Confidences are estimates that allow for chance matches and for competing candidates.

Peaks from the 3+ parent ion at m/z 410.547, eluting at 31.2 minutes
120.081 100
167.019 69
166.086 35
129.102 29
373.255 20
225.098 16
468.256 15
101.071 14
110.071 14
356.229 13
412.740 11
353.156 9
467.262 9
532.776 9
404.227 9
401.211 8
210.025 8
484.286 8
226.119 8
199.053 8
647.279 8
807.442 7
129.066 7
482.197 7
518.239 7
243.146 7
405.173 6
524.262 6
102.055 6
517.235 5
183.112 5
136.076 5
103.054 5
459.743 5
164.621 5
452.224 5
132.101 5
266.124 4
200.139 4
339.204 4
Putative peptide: KNIQVSHQEF, very strong
Chemical formula: C54H84N16O17 | Theoretical neutral mass: 1228.6200 Da | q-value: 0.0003 | Neutral mass: 1228.619 Da
Fragment matches:
| m/z | ion |
|---|---|
| 101.071 | imm(Q) |
| 102.055 | imm(E) |
| 110.071 | imm(H) |
| 120.081 | imm(F) |
| 166.086 | y1 |
| 225.098 | internal SH |
| 226.119 | b2-17 |
| 243.146 | b2 |
| 266.124 | internal HQ |
| 339.204 | b3-17 |
| 353.156 | internal SHQ |
| 356.229 | b3 |
| 404.227 | b7^2+ |
| 405.173 | y3-18 |
| 452.224 | internal QVSH |
| 459.743 | b8-17^2+ |
| 467.262 | b4-17 |
| 468.256 | b8^2+ |
| 482.197 | internal SHQE |
| 484.286 | b4 |
| 524.262 | b9-17^2+ |
| 532.776 | b9^2+ |
| 647.279 | y5 |
| 807.442 | b7 |

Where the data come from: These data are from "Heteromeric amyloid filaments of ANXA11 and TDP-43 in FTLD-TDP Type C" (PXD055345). The sample comes from Homo sapiens. Experimental condition: material: prefrontal cortex, sarkosyl-insoluble filament extract; clinical group: FTLD-TDP type C; extract: sarkosyl-insoluble, chymotrypsin digest; fraction: 1. Digestion protease: chymotrypsin. MS2 spectra: HCD, acquired on Q Exactive Plus.